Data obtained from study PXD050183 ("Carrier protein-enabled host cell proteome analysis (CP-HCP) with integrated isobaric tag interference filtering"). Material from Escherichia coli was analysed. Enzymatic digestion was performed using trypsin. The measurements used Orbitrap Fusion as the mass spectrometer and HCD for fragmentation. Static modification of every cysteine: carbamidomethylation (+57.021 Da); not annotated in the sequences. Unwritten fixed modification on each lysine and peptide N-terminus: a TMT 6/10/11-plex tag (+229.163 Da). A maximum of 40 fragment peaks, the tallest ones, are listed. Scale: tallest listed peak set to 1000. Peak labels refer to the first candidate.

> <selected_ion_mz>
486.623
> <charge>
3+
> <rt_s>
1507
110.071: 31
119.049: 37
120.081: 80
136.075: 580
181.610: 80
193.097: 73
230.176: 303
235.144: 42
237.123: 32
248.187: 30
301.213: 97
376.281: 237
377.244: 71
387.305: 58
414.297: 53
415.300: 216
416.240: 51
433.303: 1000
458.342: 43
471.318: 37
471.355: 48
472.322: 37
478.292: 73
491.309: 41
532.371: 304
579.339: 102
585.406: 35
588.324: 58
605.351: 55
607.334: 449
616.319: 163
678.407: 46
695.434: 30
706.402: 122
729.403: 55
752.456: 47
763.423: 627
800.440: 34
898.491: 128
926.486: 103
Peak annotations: 376.281 y1 +K; 433.303 y2 +G; 532.371 y3 +V; 695.434 y4 +Y; 752.456 y5 +G; 377.244 b1 +F; 478.292 b2 +T; 607.334 b3 +E; 706.402 b4 +V; 763.423 b5 +G; 926.486 b6 +Y; 678.407 y4-NH3; 579.339 a3; 898.491 a6; 120.081 immonium F; 136.075 immonium Y
ID: FTEVGYVGK
Estimated confidence: very strong
Modified residues: only the fixed ones | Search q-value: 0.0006 | From protein: ATP-dependent protease ATPase subunit HslU (hslU, P0A6H6) | Position in protein: 86-94 | Species: Escherichia coli | Measured neutral mass: 1456.847 Da | Order not shown by the fragments: none